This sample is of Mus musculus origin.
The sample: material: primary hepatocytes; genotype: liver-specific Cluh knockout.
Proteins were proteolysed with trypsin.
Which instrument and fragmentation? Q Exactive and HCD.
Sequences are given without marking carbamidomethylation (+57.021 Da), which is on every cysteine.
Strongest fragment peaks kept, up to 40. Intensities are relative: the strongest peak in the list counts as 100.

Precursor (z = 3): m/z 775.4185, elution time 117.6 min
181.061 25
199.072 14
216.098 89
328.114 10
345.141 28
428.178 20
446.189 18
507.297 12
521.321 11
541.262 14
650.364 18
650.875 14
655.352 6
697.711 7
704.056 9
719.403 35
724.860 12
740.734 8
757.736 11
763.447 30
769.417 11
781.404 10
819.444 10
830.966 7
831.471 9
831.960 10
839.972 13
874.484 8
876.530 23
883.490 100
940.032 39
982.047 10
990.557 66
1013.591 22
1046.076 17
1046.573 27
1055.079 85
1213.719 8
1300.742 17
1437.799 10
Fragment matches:
y4	521.321
y5 +E	650.364
y6 +I	763.447
y7 +L	876.530
y8 +H	1013.591
y8++	507.297
y11 +STV	1300.742
y11++	650.875
y12 +H	1437.799
y12++	719.403
y14++ +QL	839.972
y15++ +S	883.490
y16++ +I	940.032
y17++ +T	990.557
y18++ +E	1055.079
b2 +SQ	216.098
b3 +E	345.141
b4 +T	446.189
b13++	724.860
b14++ +L	781.404
y14-H2O++	830.966
y15-H2O++	874.484
y17-NH3++	982.047
y18-H2O++	1046.076
y18-NH3++	1046.573
b2-NH3	199.072
b3-NH3	328.114
b4-H2O	428.178
b5-H2O	541.262
p-H2O+++	769.417
y14-H2O++ iso1	831.471
Best match: SQETISQLHSTVHLIEFARK 99%
Modifications: none
Molecular formula: C102H166N30O32
Monoisotopic mass: 2323.2284 Da
Precursor error: +2.2 ppm
Bonds covered: 12 of 19
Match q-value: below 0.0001
Neutral mass: 2323.234 Da